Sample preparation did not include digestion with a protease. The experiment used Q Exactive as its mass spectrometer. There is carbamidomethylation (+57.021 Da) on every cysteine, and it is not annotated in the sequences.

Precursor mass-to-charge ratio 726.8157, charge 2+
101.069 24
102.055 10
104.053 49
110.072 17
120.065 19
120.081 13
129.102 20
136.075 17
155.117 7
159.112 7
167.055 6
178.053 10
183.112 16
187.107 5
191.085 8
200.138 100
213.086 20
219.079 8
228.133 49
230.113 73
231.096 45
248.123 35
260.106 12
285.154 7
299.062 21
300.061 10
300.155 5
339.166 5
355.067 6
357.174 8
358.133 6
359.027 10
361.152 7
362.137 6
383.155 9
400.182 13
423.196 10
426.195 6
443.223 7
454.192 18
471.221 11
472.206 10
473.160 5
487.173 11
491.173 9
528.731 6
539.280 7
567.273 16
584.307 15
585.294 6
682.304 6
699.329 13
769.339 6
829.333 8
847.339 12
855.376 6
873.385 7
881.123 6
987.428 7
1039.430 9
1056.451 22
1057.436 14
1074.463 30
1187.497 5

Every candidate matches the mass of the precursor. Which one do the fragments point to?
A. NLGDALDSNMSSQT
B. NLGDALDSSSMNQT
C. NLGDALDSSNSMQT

Option C. Number of matched b and y ions: 8 for A, 9 for B and 11 for C.

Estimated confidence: 99%
Peak annotations: [(200.138, "a2"), (230.113, "y2-H2O"), (228.133, "b2"), (104.053, "Imm-M"), (231.096, "y2-NH3"), (248.123, "y2"), (1074.463, "b11"), (1056.451, "b11-H2O"), (120.065, "y1"), (454.192, "b5-NH3"), (567.273, "b6-NH3"), (584.307, "b6"), (1057.436, "b11-NH3"), (400.182, "b4"), (699.329, "b7"), (260.106, "int MQ"), (471.221, "b5"), (102.055, "y1-H2O"), (383.155, "b4-NH3"), (219.079, "int SM"), (191.085, "int SM-CO"), (357.174, "int LGDA"), (873.385, "b9"), (285.154, "b3"), (443.223, "a5"), (361.152, "y3-H2O"), (987.428, "b10"), (769.339, "b8-NH3"), (682.304, "b7-NH3"), (855.376, "b9-H2O"), (362.137, "y3-NH3"), (300.155, "int DAL"), (1187.497, "b12-H2O")]